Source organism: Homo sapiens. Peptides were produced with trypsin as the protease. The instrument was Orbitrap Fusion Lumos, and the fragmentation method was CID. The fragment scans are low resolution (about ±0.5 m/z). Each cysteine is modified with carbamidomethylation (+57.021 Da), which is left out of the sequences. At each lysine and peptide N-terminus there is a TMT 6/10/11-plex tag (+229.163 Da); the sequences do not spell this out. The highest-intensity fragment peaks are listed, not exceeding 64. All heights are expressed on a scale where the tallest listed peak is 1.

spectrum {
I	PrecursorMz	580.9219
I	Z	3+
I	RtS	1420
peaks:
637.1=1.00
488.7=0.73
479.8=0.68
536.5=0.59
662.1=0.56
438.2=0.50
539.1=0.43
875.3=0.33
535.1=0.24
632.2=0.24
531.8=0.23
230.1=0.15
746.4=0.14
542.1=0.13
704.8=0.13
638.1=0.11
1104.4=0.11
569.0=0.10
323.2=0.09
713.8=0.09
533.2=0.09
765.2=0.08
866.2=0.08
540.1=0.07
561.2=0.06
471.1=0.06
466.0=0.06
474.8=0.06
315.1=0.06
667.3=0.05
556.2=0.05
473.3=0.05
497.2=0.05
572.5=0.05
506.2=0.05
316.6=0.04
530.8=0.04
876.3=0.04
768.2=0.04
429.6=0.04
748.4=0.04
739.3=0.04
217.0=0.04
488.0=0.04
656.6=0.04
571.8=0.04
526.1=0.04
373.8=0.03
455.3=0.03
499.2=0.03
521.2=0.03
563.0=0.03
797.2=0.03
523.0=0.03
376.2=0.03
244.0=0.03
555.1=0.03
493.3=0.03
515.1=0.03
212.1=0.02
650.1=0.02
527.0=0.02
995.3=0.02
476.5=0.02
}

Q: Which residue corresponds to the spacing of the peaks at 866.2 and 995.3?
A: Subtraction gives 129.1, which matches the residue mass of glutamate (E) (129.0).

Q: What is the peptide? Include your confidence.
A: TSDVNETQPPQS[Phospho]E
Probability: 0.99
Not ruled out: none in contention

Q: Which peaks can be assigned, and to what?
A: 315.1 -> y(2); 637.1 -> y(5); 765.2 -> y(6); 866.2 -> y(7); 995.3 -> y(8); 533.2 -> b(3); 632.2 -> b(4); 746.4 -> b(5); 875.3 -> b(6); 438.2 -> b(6)(2+); 488.7 -> b(7)(2+); 1104.4 -> b(8); 713.8 -> b(11)(2+); 217.0 -> y(2)-H3PO4; 523.0 -> y(4)-NH3; 539.1 -> y(5)-H3PO4; 667.3 -> y(6)-H3PO4; 768.2 -> y(7)-H3PO4; 479.8 -> b(7)-H2O(2+); 704.8 -> b(11)-H2O(2+); 748.4 -> b(12)-H3PO4(2+); 638.1 -> y(5) isotope; 876.3 -> b(6) isotope